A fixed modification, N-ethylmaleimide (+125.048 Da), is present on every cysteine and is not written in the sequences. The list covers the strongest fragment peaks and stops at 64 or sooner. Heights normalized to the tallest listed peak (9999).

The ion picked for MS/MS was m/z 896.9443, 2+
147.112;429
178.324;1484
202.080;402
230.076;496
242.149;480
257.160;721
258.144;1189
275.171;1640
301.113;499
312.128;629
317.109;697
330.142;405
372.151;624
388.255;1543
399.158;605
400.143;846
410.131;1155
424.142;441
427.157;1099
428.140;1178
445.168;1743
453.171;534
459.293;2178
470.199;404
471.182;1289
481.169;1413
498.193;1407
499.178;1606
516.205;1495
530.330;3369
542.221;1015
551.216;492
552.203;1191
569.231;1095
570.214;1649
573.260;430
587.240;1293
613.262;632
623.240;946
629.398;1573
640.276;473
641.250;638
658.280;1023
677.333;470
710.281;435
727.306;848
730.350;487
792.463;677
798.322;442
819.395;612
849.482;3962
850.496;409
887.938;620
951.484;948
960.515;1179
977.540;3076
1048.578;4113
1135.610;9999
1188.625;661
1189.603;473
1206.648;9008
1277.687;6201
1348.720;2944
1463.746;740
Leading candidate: AGSNDAAASAQGYVAALQK
Estimated confidence: 0.99
Calculated mass: 1791.8751 Da | Matched intensity: 82% | Bonds covered: 15 of 18 | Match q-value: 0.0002 | Observed mass: 1791.874 Da | Residues the ladder does not order: A1-N4
Annotated peaks: 147.112 = y1+ | 202.080 = internal-SN | 230.076 = internal-ND | 242.149 = internal-LQ | 257.160 = y2-H2O+ | 258.144 = y2-NH3+ | 275.171 = y2+ | 301.113 = internal-NDA | 312.128 = b4-H2O+ | 317.109 = internal-SND | 330.142 = b4+ | 372.151 = internal-NDAA | 388.255 = y3+ | 427.157 = b5-H2O+ | 428.140 = b5-NH3+ | 445.168 = b5+ | 459.293 = y4+ | 498.193 = b6-H2O+ | 499.178 = b6-NH3+ | 516.205 = b6+ | 530.330 = y5+ | 569.231 = b7-H2O+ | 570.214 = b7-NH3+ | 587.240 = b7+ | 629.398 = y6+ | 640.276 = b8-H2O+ | 641.250 = b8-NH3+ | 658.280 = b8+ | 727.306 = b9-H2O+ | 792.463 = y7+ | 849.482 = y8+ | 887.938 = parent-H2O++ | 960.515 = y9-NH3+ | 977.540 = y9+ | 1048.578 = y10+ | 1135.610 = y11+ | 1188.625 = y12-H2O+ | 1206.648 = y12+ | 1277.687 = y13+ | 1348.720 = y14+ | 1463.746 = y15+

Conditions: Species listed for the study: Yarrowia lipolytica and Rhodotorula toruloides. Experimental condition: strain: IFO0880; material: cells; method: label-free data-dependent acquisition, Orbitrap Fusion Lumos. Digestion protease: trypsin. Fragmentation technique: HCD.